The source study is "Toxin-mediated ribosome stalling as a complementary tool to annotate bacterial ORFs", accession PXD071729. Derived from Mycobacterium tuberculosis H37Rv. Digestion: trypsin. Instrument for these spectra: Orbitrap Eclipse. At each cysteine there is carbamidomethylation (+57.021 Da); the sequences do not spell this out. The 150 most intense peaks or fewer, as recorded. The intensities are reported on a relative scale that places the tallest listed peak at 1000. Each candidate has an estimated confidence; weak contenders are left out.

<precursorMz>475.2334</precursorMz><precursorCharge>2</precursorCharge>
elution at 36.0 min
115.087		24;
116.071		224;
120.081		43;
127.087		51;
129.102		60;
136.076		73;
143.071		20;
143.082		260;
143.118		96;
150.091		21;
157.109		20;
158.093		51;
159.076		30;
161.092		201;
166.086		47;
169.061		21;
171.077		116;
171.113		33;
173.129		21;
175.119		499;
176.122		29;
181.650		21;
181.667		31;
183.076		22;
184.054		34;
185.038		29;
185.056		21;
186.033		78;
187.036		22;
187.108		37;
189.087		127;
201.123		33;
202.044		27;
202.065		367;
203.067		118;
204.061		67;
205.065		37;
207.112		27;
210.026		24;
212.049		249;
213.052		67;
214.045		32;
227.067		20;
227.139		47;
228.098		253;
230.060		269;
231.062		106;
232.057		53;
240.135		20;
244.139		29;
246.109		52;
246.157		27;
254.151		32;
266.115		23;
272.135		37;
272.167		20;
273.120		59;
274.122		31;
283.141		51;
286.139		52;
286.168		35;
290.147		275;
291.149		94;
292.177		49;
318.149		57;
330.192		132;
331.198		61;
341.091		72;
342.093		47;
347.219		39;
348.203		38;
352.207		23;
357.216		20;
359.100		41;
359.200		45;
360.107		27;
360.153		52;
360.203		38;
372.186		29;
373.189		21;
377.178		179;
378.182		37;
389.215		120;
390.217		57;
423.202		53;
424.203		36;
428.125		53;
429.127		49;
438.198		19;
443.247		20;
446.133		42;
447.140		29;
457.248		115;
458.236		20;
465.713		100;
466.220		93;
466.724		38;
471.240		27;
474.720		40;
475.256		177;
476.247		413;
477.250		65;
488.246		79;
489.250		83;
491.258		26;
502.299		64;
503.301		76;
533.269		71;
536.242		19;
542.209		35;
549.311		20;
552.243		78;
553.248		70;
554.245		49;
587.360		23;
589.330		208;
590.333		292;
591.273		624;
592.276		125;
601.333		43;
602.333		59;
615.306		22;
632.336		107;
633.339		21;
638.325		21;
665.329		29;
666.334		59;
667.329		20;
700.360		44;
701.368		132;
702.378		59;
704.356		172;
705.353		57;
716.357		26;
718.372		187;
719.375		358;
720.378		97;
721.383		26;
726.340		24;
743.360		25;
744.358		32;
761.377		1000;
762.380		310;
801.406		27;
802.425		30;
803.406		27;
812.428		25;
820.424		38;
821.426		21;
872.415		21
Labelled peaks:
y1-H2O	157.109
y1-NH3	158.093
a2	161.092
b2-H2O	171.077
y1	175.119
y1 isotope	176.122
b2	189.087
b3-H2O	228.098
b3	246.109
y2-H2O	272.135
y2-NH3	273.120
int GLD	286.139
y2	290.147
y2 isotope	291.149
y3-NH3	360.153
y7-H2O++	372.186
y3	377.178
y3 isotope	378.182
y8-NH3++	423.202
y4-H2O	458.236
y5	591.273
y5 isotope	592.276
y6	704.356
y6 isotope	705.353
y7-NH3	744.358
y7	761.377
y7 isotope	762.380
Peptide call: STGLDVSDR
Chance of being right: 0.99
Could also be: n/a
Monoisotopic mass: 948.4512 Da
Taxon: Mycobacterium tuberculosis
Order not shown by the fragments: S1-T2, D5-V6